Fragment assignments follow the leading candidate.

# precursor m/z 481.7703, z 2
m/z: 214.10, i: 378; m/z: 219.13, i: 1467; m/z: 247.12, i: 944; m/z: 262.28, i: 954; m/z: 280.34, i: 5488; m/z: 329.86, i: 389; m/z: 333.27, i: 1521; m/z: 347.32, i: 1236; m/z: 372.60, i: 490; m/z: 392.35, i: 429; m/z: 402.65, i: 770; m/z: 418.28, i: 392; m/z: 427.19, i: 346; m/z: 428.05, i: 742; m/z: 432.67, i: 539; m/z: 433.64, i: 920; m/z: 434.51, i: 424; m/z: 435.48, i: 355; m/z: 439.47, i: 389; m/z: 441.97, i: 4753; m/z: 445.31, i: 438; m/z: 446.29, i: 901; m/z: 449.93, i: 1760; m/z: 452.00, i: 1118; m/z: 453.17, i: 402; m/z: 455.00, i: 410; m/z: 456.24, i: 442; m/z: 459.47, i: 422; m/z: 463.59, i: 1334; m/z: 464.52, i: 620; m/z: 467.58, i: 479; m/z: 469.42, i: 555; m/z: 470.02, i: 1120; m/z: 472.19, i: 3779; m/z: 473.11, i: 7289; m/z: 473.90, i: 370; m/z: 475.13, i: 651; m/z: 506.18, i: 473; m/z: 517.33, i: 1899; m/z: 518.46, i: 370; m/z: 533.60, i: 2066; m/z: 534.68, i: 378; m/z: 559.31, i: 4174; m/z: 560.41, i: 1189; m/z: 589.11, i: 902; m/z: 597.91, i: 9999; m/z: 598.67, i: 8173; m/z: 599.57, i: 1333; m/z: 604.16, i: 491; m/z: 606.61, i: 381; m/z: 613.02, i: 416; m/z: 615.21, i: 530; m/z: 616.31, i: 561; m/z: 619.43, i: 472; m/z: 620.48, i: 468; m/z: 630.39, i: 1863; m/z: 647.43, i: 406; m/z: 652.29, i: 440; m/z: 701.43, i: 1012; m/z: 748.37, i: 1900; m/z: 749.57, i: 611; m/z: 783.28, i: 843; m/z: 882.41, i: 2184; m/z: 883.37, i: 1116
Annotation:
ion	m/z
b2	262.28
b3	333.27
y3	347.32
a4	418.28
b4	446.29
p-H2O²⁺	473.11
y5	517.33
y5 isotope	518.46
b6	616.31
y6	630.39
y7	701.43
Putative IDs:
  M[+15.9949]NALGITVK	90%
Bonds covered: 4 of 8
Measured neutral mass: 961.526 Da

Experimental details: Species in the dataset: Bathymodiolus thermophilus and Bathymodiolus azoricus. Sample details: material: gill tissue. The digest was prepared with trypsin. Low-resolution MS/MS; allow 0.5 m/z on fragment masses.